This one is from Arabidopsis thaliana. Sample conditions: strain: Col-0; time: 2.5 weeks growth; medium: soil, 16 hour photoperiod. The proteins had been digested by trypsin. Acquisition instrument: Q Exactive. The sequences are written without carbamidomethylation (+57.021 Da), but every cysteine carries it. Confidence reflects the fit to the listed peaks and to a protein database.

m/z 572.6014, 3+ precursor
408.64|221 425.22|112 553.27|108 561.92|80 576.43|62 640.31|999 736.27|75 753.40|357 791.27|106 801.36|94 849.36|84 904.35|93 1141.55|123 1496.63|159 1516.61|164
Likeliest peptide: NPPEHCDLISQSYR (fairly confident, 90%)
Modifications: only the fixed ones | Calculated mass: 1714.7733 Da | Share of listed intensity explained: 66% | Bond coverage: 6 of 13 | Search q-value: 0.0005 | Residues whose order the peaks leave open: P2-H5, C6-L8, S12-R14
What each peak is: {"425.22": "y3", "553.27": "y4", "640.31": "y5", "736.27": "internal PPEHCD", "753.40": "y6", "801.36": "y13^2", "1141.55": "y9"}